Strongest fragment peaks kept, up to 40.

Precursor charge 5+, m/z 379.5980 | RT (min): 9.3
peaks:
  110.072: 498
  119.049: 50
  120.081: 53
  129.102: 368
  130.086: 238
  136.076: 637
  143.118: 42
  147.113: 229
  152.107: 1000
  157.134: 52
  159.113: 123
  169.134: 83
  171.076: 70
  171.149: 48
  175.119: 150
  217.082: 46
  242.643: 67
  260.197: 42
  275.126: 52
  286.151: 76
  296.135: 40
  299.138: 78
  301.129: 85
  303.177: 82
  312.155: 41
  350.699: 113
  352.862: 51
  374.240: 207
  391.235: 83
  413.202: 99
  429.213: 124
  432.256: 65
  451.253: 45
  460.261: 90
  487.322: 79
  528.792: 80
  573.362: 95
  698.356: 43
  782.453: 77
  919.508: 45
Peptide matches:
1. TDK[+68.0262]VYYHHTGHIGGIK (almost certain, 99%)
Mods: crotonylation on K3
Molecular formula: C87H128N24O24
Calculated monoisotopic mass: 1892.9533 Da
Precursor mass error: +0.2 ppm
Share of listed intensity explained: 57%
Cleavages seen: 10 of 15
Protein: Large ribosomal subunit protein uL13 (rplM, P0AA12)
Location: 70-85
Neutral mass: 1892.954 Da
Fragment annotation:
110.072  immonium H
129.102  y1-18
130.086  y1-17
136.076  immonium Y
147.113  y1
159.113  y3^2
217.082  b2
260.197  y2
275.126  internal-HH
296.135  internal-HTG
301.129  internal-YH
312.155  internal-DK[+68.0262]
352.862  y10^3
374.240  y4
413.202  b3
451.253  y9-18^2
460.261  y9^2
487.322  y5
528.792  y10^2
782.453  y8
919.508  y9

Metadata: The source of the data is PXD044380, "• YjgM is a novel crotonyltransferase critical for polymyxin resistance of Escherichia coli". Material from Escherichia coli was analysed. The sample: material: whole-cell protein; genotype: wild type; extract: crotonyl-lysine peptide enrichment. enzyme=trypsin. Acquired on Q Exactive with HCD.